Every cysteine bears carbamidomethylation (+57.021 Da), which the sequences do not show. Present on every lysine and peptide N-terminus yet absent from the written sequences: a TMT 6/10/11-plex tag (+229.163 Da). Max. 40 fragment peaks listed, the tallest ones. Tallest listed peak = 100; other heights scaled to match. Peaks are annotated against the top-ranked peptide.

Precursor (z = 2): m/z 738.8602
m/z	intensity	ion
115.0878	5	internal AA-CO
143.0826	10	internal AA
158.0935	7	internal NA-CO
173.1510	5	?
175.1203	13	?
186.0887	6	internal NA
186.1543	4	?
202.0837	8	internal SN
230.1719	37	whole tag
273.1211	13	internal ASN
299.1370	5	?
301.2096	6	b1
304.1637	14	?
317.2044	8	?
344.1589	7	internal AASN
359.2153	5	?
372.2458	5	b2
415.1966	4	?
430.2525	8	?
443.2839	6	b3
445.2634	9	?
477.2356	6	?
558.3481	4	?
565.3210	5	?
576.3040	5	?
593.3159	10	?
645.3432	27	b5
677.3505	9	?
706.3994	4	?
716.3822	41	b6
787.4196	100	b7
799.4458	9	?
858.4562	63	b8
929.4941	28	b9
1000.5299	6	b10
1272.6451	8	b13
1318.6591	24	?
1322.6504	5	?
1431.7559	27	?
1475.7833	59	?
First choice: AAASDAAAAASNAAD
Confidence in the match: 99%
Intensity explained: 61% | Cleavages seen: 10 of 14 | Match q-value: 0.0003 | Protein match: LIPOPROTEIN (H16_A3341, Q0K6G1) | Organism: Cupriavidus necator | Observed mass: 1475.706 Da

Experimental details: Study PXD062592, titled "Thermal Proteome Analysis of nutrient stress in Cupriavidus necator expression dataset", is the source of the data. The biological material was derived from Cupriavidus necator H16. Experimental condition: strain: H16; material: cells. Digest: trypsin. The instrument used was Q Exactive. Multiply charged fragments may be listed at their singly charged m/z, since the data were charge-deconvoluted.